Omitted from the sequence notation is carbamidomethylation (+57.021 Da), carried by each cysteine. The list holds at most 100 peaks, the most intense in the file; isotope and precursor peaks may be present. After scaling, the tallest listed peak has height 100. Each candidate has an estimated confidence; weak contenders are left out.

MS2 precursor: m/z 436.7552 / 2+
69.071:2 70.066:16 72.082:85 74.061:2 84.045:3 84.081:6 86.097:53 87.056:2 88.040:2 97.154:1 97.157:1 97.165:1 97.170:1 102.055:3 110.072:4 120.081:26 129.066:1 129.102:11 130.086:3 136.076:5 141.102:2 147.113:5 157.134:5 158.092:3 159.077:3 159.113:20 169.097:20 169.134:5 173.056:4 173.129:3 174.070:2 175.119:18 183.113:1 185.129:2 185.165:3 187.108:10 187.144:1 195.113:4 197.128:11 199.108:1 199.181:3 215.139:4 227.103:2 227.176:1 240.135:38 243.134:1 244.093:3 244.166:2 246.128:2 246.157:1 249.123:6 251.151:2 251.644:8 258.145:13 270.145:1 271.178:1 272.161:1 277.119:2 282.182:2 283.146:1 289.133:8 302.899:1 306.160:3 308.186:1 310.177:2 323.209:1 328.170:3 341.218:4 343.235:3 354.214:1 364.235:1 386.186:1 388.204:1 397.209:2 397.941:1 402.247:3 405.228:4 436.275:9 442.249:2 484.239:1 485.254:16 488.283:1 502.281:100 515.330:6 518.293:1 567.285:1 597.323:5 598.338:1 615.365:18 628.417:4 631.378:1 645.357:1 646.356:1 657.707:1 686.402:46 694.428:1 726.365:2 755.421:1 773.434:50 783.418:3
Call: VSALPVMR (99%)
Molecular formula: C38H69N11O10S
Error: +1.0 ppm
Matched intensity: 75%
Cleavages seen: 7 of 7
Protein match: CBS domain protein (FUT82_10770, A0A0B7H1T4)
Residues whose order the peaks leave open: none
Peak identities: y(4)+ = 502.281; imm. V = 72.082; imm. L/I = 86.097; y(7)+ = 773.434; y(6)+ = 686.402; b(3)-H2O+ = 240.135; b(2)-H2O+ = 169.097; a(2)+ = 159.113; y(5)+ = 615.365; y(1)+ = 175.119; imm. P = 70.066; y(4)-NH3+ = 485.254; b(3)+ = 258.145; internal PV = 197.128; b(2)+ = 187.108; y(4)++ = 251.644; y(2)-NH3+ = 289.133; internal PV-CO = 169.134; internal AL-CO = 157.134; y(3)+ = 405.228; internal PVM = 328.170; y(1)-NH3+ = 158.092; y(2)+ = 306.160; internal SA = 159.077; internal AL = 185.129; internal ALP = 282.182; internal SAL = 272.161; y(7)-H2O+ = 755.421; y(5)-NH3+ = 598.338; y(5)++ = 308.186; y(3)-NH3+ = 388.204
Apparently also in the isolation window: FELSSYK, 2+, precursor 437.22. Ions: y(1)+ = 147.113; b(2)+ = 277.119; y(2)+ = 310.177; y(3)+ = 397.209; y(4)+ = 484.239; y(5)+ = 597.323; y(6)+ = 726.365

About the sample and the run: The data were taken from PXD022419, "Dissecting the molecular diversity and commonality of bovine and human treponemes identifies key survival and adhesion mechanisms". Sample details: organism: Treponema phagedenis; material: cell pellet. The digesting enzyme was trypsin. Analysis was carried out on Q Exactive.